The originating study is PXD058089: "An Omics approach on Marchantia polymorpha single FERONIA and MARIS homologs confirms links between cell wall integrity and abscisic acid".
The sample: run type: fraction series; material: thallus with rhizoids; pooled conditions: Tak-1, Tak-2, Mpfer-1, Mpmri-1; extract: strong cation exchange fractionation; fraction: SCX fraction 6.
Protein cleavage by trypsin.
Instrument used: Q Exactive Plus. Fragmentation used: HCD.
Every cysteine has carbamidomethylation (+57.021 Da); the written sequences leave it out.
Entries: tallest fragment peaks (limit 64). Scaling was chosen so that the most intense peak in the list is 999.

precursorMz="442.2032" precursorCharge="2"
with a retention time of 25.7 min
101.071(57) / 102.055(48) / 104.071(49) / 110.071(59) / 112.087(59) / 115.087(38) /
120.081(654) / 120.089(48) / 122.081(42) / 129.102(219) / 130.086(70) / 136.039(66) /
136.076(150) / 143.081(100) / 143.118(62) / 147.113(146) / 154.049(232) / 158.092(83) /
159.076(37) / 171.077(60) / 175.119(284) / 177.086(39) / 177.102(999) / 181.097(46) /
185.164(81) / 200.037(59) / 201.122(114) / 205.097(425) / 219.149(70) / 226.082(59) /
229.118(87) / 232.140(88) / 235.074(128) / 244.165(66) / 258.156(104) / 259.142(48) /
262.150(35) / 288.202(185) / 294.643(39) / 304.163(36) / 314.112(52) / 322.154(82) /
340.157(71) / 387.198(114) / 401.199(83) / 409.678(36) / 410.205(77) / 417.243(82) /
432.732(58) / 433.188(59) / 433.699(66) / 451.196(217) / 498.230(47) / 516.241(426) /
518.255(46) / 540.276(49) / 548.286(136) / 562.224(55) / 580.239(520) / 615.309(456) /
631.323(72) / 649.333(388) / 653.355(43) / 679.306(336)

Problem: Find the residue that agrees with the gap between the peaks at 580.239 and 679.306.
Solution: The two peaks differ by 99.067; this matches valine (V), residue mass 99.068.

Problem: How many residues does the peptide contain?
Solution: 7 residues long.

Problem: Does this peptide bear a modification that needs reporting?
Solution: Yes. On the peptide: oxidation on M6.

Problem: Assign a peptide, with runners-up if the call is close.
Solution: GFVEEM(ox)R
Assignment confidence: 98%

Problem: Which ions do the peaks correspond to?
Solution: 175.119 = y1; 322.154 = y2; 451.196 = y3; 580.239 = y4; 679.306 = y5; 340.157 = y5 2+; 205.097 = b2; 304.163 = b3; 158.092 = y1-NH3; 258.156 = y2-CH4SO; 387.198 = y3-CH4SO; 433.188 = y3-H2O; 516.241 = y4-CH4SO; 562.224 = y4-H2O; 615.309 = y5-CH4SO; 177.102 = a2; 410.205 = p-CH4SO 2+; 201.122 = int. VE-CO; 229.118 = int. VE; 102.055 = imm E; 112.087 = imm R-NH3; 120.081 = imm F

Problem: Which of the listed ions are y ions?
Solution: y1, y2, y3, y4 and y5.

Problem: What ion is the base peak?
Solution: The ion observed at m/z 177.102 is a2. It represents the first 2 residues (GF), charge 1+, minus CO.

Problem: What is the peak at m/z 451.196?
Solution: The peak at m/z 451.196 comes from y3, that is, the last 3 residues (EMR), charge 1+.